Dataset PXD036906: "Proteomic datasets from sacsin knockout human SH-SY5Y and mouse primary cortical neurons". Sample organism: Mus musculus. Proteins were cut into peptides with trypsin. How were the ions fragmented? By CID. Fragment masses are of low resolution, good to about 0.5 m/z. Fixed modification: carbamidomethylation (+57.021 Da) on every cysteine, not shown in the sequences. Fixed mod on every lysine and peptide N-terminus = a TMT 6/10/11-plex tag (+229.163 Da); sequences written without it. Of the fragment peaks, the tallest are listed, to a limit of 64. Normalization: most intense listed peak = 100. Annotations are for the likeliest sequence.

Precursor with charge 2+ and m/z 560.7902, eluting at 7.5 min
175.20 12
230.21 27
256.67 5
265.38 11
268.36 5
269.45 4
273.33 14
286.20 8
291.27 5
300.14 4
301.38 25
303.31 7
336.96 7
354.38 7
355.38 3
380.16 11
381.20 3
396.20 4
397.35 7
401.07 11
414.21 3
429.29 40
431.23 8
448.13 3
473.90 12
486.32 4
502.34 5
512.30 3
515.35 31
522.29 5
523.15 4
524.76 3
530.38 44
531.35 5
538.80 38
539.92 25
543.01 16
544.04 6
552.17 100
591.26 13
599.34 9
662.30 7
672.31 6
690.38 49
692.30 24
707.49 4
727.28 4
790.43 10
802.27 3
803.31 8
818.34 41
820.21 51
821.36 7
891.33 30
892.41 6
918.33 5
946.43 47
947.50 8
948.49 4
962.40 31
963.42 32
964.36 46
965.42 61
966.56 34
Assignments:
- prec-H2O++, 552.17
- y6, 820.21
- b4, 690.38
- b6, 946.43
- b3, 530.38
- b5, 818.34
- b2, 429.29
- b1, 301.38
- y5, 692.30
- a1, 273.33
- y4, 591.26
- y1, 175.20
- a5, 790.43
- y3, 431.23
- b6 isotope, 947.50
- y6-NH3, 803.31
- y2-NH3, 286.20
- y6 isotope, 821.36
- y2, 303.31
- b4-H2O, 672.31
- a3, 502.34
- b3 isotope, 531.35
- b3-H2O, 512.30
- y3-NH3, 414.21
Leading candidate: AQTCQQR - 0.99
Mods: only the fixed ones; Error: +0.1 ppm; Share of listed intensity explained: 50%; Protein: Oxysterol-binding protein-related protein 1 (Osbpl1a, Q91XL9); Order taken from the database: none